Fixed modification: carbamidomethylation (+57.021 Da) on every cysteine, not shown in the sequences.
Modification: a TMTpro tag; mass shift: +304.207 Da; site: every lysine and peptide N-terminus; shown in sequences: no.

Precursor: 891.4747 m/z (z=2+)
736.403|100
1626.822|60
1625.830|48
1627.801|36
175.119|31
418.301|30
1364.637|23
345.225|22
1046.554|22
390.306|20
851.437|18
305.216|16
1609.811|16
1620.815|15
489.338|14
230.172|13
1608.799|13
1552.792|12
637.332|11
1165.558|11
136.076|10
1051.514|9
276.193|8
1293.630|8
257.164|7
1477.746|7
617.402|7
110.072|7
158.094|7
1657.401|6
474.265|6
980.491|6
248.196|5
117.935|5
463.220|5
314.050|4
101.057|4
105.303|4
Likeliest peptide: LAQNAEDVYEAVR
Certainty: 0.99
Elemental formula: C71[13C]7H125N19[15N]2O26 | Calculated monoisotopic mass: 1780.9280 Da | Cleavages seen: 11 of 12 | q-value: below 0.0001 | Protein: Serine protease HTRA2, mitochondrial (Htra2, Q9JIY5) | Residues whose order the peaks leave open: A11-V12
Labelled peaks: 136.076 is immonium Y, 158.094 is y1-NH3, 175.119 is y1, 257.164 is y2-NH3, 305.216 is whole tag, 345.225 is y3, 390.306 is a1, 418.301 is b1, 463.220 is int VYEA, 474.265 is y4, 489.338 is b2, 617.402 is b3, 637.332 is y5, 736.403 is y6, 851.437 is y7, 980.491 is y8, 1046.554 is b7, 1051.514 is y9, 1165.558 is y10, 1293.630 is y11, 1364.637 is y12

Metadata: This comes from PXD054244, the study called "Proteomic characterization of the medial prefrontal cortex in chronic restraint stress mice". The sample under study is from Mus musculus. Sample details: material: medial prefrontal cortex. The proteins were cleaved with trypsin. The data come from Orbitrap Fusion Lumos.